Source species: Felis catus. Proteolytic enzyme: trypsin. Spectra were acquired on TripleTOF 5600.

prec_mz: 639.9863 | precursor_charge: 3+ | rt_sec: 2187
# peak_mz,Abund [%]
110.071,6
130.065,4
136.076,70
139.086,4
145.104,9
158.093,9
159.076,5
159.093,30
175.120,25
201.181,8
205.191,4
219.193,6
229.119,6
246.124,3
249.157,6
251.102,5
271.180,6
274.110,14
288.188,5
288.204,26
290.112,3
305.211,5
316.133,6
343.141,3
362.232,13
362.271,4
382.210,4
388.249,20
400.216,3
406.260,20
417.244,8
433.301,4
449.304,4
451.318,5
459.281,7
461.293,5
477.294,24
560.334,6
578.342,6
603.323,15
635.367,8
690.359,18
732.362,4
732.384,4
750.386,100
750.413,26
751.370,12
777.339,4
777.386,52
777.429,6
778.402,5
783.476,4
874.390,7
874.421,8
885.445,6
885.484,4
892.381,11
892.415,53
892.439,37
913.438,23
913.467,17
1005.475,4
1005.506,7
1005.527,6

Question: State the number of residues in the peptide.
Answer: Peptide length = 14 residues.

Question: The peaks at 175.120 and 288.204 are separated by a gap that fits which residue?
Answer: A residue mass of 113.084, that of leucine or isoleucine (L/I), matches the observed gap of 113.084.

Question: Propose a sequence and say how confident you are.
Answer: (itraq8)-TATGDYIDSSWELR (prob. 99%)

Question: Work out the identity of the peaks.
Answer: 175.120: y1, 288.204: y2, 417.244: y3, 603.323: y4, 690.359: y5, 777.386: y6, 892.415: y7, 1005.506: y8, 406.260: b1, 477.294: b2, 578.342: b3, 635.367: b4, 750.386: b5, 913.467: b6, 158.093: y1-NH3, 271.180: y2-NH3, 400.216: y3-NH3, 874.390: y7-H2O, 459.281: b2-H2O, 560.334: b3-H2O, 732.384: b5-H2O, 449.304: a2, 159.076: internal TG, 229.119: internal ID, 136.076: imm Y, 159.093: imm W, 305.211: intact tag

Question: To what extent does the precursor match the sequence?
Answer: Referenced to the computed m/z of 639.9880, the error is -2.7 ppm.

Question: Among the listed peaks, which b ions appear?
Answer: b1, b2, b3, b4, b5 and b6.

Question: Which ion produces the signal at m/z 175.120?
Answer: The peak at m/z 175.120 is assigned to y1, which represents the last residue (R), charge 1+.